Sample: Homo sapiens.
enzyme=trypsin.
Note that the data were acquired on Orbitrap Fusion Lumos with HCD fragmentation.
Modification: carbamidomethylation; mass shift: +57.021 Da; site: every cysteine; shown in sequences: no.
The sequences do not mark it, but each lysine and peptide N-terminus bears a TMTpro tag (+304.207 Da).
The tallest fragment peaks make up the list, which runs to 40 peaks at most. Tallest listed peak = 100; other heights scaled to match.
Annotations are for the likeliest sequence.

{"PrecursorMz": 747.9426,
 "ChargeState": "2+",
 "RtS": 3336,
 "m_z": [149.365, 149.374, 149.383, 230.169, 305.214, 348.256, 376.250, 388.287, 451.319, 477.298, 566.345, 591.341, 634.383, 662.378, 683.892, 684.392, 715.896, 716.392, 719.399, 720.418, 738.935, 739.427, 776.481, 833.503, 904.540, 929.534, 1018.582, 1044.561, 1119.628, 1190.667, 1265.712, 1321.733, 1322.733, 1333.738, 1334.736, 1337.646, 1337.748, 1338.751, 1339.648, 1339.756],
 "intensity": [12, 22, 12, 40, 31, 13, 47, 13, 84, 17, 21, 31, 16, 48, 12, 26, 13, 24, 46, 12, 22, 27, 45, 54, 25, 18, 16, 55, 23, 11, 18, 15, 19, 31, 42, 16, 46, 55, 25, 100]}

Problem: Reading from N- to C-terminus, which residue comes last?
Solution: The residue is lysine (K).

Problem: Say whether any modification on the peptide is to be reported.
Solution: Nope.

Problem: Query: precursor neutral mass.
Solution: Applying (m/z − 1.00728) × 2 yields 1493.871 Da.

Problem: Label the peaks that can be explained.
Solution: 451.319 (y1), 566.345 (y2), 776.481 (y4), 833.503 (y5), 904.540 (y6), 1018.582 (y7), 1119.628 (y8), 376.250 (b1), 477.298 (b2), 591.341 (b3), 662.378 (b4), 719.399 (b5), 929.534 (b7), 1044.561 (b8), 348.256 (a1), 634.383 (a4), 738.935 (parent-H2O^2), 739.427 (parent-NH3^2), 305.214 (tag ion)

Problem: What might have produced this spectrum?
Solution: ATNAGPLDK
Match confidence: secure, 99%
Also possible: none close

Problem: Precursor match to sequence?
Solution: Using the theoretical m/z of 747.9422, one obtains an error of +0.5 ppm.

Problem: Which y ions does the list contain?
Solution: y1, y2, y4, y5, y6, y7 and y8.

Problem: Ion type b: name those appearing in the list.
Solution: b1, b2, b3, b4, b5, b7 and b8.

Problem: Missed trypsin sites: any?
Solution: None present.